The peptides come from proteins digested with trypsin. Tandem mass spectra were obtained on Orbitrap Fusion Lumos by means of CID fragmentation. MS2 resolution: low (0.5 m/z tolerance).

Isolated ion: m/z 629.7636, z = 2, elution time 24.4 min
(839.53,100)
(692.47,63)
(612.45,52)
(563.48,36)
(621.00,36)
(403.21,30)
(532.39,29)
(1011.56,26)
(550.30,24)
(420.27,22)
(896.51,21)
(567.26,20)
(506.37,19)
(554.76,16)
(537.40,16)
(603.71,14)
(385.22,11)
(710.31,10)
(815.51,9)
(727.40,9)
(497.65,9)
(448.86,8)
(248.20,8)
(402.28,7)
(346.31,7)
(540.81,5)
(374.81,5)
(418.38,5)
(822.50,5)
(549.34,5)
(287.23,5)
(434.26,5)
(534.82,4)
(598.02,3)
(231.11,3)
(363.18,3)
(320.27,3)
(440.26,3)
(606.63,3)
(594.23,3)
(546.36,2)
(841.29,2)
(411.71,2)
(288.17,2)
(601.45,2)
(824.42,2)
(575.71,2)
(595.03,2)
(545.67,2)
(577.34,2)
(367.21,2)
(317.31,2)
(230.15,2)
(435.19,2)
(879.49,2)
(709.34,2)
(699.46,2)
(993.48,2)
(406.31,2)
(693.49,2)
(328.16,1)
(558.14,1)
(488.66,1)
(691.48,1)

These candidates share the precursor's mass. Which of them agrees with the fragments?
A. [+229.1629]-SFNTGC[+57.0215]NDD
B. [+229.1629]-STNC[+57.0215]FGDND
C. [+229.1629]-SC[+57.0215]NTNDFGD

Which one? B, [+229.1629]-STNC[+57.0215]FGDND. How many b and y ions match? 3 for A, 13 for B and 3 for C.

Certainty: confident
Peak assignments: y2 (248.20), y3 (363.18), y4 (420.27), y5 (567.26), y6 (727.40), y7 (841.29), b1 (317.31), b2 (418.38), b3 (532.39), b4 (692.47), b5 (839.53), b6 (896.51), b7 (1011.56), y2-NH3 (231.11), y4-H2O (402.28), y4-NH3 (403.21), y5-H2O (549.34), y5-NH3 (550.30), y6-H2O (709.34), y6-NH3 (710.31), y7-NH3 (824.42), b5-NH3 (822.50), p-H2O^2 (621.00), b4 M+1 (693.49)